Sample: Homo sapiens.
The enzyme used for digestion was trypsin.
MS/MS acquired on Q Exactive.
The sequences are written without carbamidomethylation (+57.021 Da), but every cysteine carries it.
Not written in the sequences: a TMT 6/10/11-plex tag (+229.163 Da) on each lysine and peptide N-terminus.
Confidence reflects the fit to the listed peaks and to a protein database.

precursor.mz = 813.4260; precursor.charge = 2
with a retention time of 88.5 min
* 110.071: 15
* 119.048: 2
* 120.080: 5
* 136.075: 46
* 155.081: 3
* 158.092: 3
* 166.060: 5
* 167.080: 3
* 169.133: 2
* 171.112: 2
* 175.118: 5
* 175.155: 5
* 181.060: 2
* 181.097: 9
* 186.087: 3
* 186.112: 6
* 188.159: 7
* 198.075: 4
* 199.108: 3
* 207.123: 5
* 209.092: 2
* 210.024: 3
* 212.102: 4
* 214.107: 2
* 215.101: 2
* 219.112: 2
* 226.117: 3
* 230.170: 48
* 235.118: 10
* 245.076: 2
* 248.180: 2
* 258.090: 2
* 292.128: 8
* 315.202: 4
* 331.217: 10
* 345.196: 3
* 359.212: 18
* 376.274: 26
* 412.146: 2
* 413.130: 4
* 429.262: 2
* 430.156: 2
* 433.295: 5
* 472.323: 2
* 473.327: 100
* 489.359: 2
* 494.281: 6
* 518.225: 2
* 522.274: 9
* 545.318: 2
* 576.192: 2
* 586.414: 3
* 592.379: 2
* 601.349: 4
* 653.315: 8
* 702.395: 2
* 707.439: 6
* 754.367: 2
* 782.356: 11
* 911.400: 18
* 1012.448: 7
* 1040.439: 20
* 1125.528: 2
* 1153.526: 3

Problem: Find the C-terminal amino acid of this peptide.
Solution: That is lysine (K).

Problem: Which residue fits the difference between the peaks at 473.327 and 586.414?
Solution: The match is leucine or isoleucine (L/I): gap 113.087, residue mass 113.084.

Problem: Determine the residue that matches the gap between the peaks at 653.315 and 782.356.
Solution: Gap of 129.041 observed, consistent with residue mass 129.043 for glutamate (E).

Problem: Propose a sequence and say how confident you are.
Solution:
1. EYMEEEIPK (very strong)

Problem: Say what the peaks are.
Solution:
473.327 → y2
230.170 → cleaved tag
136.075 → Y immonium
376.274 → y1
1040.439 → b6
359.212 → b1
911.400 → b5
782.356 → b4
331.217 → a1
522.274 → b2
653.315 → b3
1012.448 → a6
494.281 → a2
1153.526 → b7
586.414 → y3
1125.528 → a7
754.367 → a4